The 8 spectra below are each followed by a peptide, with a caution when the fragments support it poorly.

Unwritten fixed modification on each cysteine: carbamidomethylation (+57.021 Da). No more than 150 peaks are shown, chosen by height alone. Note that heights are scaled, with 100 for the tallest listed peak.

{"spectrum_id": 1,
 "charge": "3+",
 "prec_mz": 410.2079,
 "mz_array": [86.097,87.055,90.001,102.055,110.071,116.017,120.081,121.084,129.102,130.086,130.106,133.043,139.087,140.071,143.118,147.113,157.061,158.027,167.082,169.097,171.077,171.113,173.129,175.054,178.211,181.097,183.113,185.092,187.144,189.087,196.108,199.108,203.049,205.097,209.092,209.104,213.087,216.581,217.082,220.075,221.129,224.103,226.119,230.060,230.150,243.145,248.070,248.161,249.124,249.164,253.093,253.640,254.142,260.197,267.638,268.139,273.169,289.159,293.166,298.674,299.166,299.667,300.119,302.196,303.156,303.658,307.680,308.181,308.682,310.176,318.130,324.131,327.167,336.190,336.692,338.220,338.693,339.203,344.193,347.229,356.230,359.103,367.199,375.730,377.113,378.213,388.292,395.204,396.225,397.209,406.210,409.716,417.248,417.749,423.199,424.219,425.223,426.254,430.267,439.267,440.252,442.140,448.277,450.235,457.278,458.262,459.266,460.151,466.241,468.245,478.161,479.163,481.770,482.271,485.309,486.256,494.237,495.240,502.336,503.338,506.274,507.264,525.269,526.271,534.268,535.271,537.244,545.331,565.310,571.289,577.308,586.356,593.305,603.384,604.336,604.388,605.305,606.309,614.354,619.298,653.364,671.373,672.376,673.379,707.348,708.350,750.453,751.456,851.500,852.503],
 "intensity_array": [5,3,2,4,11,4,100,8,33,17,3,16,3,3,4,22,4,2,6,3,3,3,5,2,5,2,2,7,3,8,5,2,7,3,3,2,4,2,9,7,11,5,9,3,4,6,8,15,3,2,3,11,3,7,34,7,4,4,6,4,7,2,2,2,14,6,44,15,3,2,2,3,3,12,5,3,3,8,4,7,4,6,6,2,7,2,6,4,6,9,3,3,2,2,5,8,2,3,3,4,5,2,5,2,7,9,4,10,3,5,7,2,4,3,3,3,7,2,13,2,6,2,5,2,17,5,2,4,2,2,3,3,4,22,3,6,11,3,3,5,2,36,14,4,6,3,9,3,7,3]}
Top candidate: CSETFTNKLK at M+1
Match confidence: 99%
Close rivals: n/a
Calculated mass: 1226.5965 Da; Matched intensity: 38%; Backbone bonds with an ion: 8 of 9
Fragment ions: 120.081 = immonium F | 129.102 = y1-H2O | 147.113 = y1 | 603.384 = y5 | 130.086 = y1-NH3 | 133.043 = a1 | 502.336 = y4 | 460.151 = b4-H2O | 750.453 = y6 | 121.084 = immonium F isotope | 248.070 = b2 | 260.197 = y2 | 457.278 = int(TNKL) | 478.161 = b4 | 220.075 = a2 | 851.500 = y7 | 377.113 = b3 | 604.388 = y5 isotope | 359.103 = b3-H2O | 388.292 = y3 | 86.097 = immonium L/I | 344.193 = int(TNK) | 356.230 = int(NKL) | 102.055 = immonium E | 481.770 = y8-H2O++ | 485.309 = y4-NH3 | 751.456 = y6 isotope | 426.254 = y7++ | 87.055 = immonium N | 586.356 = y5-NH3 | 482.271 = y8-H2O++ isotope | 230.060 = b2-H2O | 852.503 = y7 isotope | 130.106 = y1-H2O isotope | 503.338 = y4 isotope | 300.119 = int(SET-H2O) | 479.163 = b4 isotope | 318.130 = int(SET) | 375.730 = y6++ | 302.196 = y5++ | 417.749 = y7-H2O++ isotope | 417.248 = y7-H2O++

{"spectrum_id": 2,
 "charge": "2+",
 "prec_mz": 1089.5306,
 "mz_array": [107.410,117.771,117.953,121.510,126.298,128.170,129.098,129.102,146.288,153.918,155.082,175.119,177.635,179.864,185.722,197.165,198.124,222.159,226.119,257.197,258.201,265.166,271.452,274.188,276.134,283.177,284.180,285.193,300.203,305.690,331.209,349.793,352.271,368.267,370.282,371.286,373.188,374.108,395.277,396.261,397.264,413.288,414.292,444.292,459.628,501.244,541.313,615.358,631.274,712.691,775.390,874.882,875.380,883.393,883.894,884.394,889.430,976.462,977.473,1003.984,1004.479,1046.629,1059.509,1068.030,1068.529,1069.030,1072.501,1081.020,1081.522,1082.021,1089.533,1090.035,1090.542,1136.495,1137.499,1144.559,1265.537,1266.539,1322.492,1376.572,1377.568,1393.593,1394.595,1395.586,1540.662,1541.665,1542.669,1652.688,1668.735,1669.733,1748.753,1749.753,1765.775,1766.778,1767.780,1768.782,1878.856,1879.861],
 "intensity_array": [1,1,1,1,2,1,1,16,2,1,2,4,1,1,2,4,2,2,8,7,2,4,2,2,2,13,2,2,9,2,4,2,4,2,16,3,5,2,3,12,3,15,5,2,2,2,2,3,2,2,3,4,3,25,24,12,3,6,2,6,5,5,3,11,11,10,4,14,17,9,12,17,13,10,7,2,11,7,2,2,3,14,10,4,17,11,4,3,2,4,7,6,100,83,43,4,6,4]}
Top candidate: unidentified

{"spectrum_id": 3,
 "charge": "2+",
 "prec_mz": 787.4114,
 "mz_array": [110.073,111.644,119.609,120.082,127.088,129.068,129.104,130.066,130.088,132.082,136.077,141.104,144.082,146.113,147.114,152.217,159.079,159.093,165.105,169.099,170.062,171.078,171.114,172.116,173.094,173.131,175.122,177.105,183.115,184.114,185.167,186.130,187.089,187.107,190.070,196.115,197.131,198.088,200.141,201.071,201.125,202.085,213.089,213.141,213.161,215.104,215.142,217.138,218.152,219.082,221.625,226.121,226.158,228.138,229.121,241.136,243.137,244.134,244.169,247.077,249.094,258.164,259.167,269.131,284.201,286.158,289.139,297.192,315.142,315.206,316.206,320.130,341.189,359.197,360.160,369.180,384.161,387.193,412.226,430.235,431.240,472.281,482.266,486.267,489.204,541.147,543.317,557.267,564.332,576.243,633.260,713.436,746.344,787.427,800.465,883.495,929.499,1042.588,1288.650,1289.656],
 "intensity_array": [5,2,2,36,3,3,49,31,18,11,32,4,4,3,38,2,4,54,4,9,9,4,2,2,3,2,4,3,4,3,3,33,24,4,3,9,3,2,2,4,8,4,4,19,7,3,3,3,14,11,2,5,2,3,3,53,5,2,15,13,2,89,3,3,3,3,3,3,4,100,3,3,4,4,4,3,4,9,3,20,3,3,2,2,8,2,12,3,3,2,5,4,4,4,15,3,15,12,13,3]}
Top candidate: WVN[+0.9840]MIESGIIDPAK
Match confidence: 99%
Close rivals: n/a
Calculated mass: 1572.7858 Da; Matched intensity: 57%; Backbone bonds with an ion: 10 of 13
Fragment ions: 315.206 = y3 | 258.164 = a2 | 159.093 = immonium W | 129.104 = y1-H2O | 147.114 = y1 | 430.235 = y4 | 130.088 = y1-NH3 | 800.465 = y8 | 929.499 = y9 | 218.152 = y2 | 1288.650 = y12 | 247.077 = int(N[+0.9840]M) | 1042.588 = y10 | 543.317 = y5 | 219.082 = int(N[+0.9840]M-CO) | 387.193 = int(IESG) | 169.099 = int(PA) | 489.204 = int(N[+0.9840]MIE) | 201.125 = y2-NH3 | 243.137 = int(IE) | 141.104 = int(PA-CO) | 713.436 = y7 | 213.089 = int(DP) | 360.160 = int(N[+0.9840]MI) | 187.107 = int(VN[+0.9840]-CO) | 384.161 = b3-NH3 | 412.226 = y4-H2O | 215.142 = int(IE-CO) | 1289.656 = y12 isotope | 215.104 = int(VN[+0.9840]) | 297.192 = y3-H2O | 284.201 = int(GII) | 431.240 = y4 isotope | 316.206 = y3 isotope | 259.167 = a2 isotope | 286.158 = b2 | 229.121 = int(ID) | 200.141 = y2-H2O | 171.114 = int(GI)

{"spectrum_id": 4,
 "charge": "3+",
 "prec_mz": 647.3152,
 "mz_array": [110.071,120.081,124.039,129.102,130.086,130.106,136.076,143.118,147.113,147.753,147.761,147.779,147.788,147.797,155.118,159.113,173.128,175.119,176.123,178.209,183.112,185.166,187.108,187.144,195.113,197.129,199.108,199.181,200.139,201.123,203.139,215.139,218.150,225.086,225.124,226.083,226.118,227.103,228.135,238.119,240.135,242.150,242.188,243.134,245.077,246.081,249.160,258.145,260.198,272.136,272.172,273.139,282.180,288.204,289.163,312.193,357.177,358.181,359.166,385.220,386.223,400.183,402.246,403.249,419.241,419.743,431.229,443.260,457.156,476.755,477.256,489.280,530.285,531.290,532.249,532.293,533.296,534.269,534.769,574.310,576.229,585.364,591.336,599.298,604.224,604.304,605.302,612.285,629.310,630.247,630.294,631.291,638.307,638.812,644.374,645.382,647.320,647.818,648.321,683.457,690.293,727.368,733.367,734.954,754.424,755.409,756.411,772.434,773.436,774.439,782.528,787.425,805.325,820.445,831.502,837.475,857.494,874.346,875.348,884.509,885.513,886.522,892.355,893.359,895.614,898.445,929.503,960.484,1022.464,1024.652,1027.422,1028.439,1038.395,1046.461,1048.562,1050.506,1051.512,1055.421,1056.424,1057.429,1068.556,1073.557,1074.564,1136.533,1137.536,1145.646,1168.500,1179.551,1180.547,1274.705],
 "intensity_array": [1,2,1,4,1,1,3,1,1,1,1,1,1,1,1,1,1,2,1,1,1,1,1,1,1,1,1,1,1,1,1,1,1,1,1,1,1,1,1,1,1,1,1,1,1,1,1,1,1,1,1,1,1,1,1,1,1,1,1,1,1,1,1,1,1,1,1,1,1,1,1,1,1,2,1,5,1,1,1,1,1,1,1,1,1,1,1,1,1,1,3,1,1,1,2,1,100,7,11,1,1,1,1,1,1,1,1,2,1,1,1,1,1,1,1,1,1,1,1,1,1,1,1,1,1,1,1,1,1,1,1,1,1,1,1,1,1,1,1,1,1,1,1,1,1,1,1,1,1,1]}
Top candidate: [+42.0106]-N[+0.9840]NRDFN[+0.9840]SYIQLENLR
Match confidence: 40%
Close rivals: [+42.0106]-NN[+0.9840]RDFN[+0.9840]SYIQLENLR 30%; [+42.0106]-N[+0.9840]N[+0.9840]RDFNSYIQLENLR 15%
Fragment ions, taking the likeliest candidate: 647.320 = prec+++ | 136.076 = immonium Y | 175.119 = y1 | 772.434 = y6 | 531.290 = y4 | 120.081 = immonium F | 644.374 = y5 | 1055.421 = b8 | 892.355 = b7 | 1056.424 = b8 isotope | 402.246 = y3 | 773.436 = y6 isotope | 805.325 = b6 | 1027.422 = a8 | 874.346 = b7-H2O | 885.513 = y7 | 755.409 = y6-NH3 | 645.382 = y5 isotope | 893.359 = b7 isotope | 1168.500 = b9 | 886.522 = y7 isotope | 176.123 = y1 isotope | 385.220 = y3-NH3 | 1057.429 = b8 2nd isotope | 875.348 = b7-H2O isotope | 357.177 = int(LEN) | 754.424 = y6-H2O | 1028.439 = a8 isotope | 756.411 = y6-NH3 isotope | 288.204 = y2 | 774.439 = y6 2nd isotope | 1038.395 = b8-NH3 | 576.229 = b9-NH3++ | 443.260 = y7++ | 1048.562 = y8 | 690.293 = b5

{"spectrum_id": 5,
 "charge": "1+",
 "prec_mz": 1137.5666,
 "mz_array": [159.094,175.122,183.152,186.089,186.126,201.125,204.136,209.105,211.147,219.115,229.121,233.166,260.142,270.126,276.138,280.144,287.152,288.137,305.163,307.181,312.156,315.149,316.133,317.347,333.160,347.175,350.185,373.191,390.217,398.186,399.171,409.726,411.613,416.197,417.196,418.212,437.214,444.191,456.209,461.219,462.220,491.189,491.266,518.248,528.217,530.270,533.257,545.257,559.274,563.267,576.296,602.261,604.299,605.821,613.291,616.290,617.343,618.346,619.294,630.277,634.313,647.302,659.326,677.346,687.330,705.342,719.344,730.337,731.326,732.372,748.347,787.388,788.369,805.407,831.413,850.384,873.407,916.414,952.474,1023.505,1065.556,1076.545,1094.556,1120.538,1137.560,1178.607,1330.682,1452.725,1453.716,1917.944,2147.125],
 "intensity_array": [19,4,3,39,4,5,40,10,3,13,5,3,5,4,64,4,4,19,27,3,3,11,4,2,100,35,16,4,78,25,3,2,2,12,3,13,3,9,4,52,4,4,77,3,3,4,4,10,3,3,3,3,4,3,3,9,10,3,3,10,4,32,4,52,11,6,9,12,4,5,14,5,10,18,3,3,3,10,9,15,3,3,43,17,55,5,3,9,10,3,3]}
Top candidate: [+42.0106]-AAFQWTWGK at M+1
Match confidence: 70%
Close rivals: [+42.0106]-AAFQ[+0.9840]WTWGK 30%
Fragment ions, taking the likeliest candidate: 390.217 = y3 | 491.266 = y4 | 677.346 = y5 | 204.136 = y2 | 347.175 = int(AFQ) | 398.186 = int(QWT-H2O) | 159.094 = immonium W | 805.407 = y6 | 1023.505 = y8 | 416.197 = int(QWT) | 916.414 = b7-NH3 | 952.474 = y7 | 787.388 = y6-H2O | 186.126 = y2-H2O | 462.220 = int(FQW) | 533.257 = int(AFQW) | 563.267 = int(FQWT) | 417.196 = int(QWT) isotope

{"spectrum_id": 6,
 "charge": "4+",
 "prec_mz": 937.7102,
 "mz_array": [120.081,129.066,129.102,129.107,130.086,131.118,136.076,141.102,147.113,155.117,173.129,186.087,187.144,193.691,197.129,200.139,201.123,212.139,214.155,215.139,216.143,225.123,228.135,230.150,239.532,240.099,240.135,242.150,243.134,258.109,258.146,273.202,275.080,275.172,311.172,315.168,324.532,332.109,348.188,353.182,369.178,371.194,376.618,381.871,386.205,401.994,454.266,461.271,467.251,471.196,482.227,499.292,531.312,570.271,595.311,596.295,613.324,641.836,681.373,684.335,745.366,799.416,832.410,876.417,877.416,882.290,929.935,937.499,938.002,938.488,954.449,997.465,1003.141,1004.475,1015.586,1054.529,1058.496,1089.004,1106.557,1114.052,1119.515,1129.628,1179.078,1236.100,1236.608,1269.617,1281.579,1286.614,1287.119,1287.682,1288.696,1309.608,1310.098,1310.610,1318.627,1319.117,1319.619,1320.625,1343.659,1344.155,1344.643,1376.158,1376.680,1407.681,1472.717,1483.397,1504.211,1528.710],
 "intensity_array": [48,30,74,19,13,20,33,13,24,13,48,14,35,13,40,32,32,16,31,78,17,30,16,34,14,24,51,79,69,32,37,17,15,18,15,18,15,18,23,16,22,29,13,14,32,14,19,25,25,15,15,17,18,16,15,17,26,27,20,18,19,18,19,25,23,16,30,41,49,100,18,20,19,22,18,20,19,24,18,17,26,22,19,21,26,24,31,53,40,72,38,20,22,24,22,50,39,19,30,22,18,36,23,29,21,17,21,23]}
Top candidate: not identified

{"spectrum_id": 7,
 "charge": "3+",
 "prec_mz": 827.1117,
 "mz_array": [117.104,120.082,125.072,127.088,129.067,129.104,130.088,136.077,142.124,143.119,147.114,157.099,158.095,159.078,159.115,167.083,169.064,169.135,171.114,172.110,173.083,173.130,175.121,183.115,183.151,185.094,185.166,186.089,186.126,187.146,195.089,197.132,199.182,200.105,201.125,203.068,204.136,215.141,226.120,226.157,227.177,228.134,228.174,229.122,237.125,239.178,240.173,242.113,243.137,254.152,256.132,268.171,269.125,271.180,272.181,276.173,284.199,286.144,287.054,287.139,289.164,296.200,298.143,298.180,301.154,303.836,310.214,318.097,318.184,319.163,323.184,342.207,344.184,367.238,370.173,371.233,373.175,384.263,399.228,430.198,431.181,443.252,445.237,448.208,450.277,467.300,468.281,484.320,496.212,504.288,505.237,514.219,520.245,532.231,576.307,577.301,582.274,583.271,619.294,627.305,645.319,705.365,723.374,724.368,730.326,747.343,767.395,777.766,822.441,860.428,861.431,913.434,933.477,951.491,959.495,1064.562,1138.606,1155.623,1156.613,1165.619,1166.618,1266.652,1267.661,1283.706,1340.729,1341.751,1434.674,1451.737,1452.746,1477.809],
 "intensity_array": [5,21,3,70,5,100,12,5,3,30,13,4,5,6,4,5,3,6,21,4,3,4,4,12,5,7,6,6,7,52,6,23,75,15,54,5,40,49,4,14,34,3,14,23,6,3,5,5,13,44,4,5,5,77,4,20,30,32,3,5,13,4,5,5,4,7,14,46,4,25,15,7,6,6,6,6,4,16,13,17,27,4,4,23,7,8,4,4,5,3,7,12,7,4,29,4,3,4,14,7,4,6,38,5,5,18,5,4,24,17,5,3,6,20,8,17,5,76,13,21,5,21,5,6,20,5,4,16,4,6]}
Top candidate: [+42.0106]-VKLTISDDLGQTTLEVFKEDGK at M+1
Match confidence: 98%
Close rivals: n/a
Calculated mass: 2477.2901 Da; Matched intensity: 35%; Backbone bonds with an ion: 13 of 21
Fragment ions: 129.104 = y1-H2O | 318.097 = int(SDD) | 204.136 = y2 | 723.374 = y6 | 286.144 = int(DLG) | 576.307 = y5 | 431.181 = y4-NH3 | 319.163 = y3 | 822.441 = y7 | 448.208 = y4 | 1266.652 = y11 | 120.082 = immonium F | 1165.619 = y10 | 951.491 = y8 | 430.198 = y4-H2O | 1064.562 = y9 | 1451.737 = y13 | 147.114 = y1 | 130.088 = y1-NH3 | 186.126 = y2-H2O | 520.245 = int(FKED) | 342.207 = int(LEV) | 705.365 = y6-H2O | 344.184 = int(TLE) | 933.477 = y8-H2O | 1267.661 = y11 isotope | 287.139 = int(GQT) | 1166.618 = y10 isotope | 724.368 = y6 isotope | 269.125 = int(GQT-H2O) | 1452.746 = y13 isotope | 577.301 = y5 isotope | 301.154 = y3-H2O | 443.252 = int(TLEV) | 373.175 = int(KED) | 484.320 = b4 | 445.237 = int(TTLE) | 504.288 = int(EVFK)

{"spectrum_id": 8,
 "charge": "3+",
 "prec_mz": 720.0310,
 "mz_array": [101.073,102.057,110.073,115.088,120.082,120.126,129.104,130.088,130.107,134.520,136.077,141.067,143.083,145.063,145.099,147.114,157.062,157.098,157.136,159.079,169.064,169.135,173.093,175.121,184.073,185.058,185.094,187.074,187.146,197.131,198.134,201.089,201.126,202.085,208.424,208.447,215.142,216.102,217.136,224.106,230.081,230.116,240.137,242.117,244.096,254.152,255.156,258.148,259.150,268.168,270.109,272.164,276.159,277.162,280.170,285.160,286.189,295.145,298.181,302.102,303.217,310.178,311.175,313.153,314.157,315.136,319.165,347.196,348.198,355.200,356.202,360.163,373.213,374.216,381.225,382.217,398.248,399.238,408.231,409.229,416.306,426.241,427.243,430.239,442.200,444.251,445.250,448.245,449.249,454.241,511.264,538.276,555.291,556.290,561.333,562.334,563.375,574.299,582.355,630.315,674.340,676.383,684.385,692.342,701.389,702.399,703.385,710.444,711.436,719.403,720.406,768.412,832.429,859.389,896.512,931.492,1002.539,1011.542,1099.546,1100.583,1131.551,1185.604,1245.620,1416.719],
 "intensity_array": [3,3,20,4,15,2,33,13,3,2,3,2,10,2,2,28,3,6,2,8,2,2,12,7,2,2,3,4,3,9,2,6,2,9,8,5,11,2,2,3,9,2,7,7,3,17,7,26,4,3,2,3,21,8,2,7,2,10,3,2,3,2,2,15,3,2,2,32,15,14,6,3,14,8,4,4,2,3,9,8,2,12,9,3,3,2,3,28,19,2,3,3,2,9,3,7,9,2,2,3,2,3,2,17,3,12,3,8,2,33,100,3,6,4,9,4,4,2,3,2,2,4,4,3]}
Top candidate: none found

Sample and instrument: Taxonomy: Borreliella burgdorferi.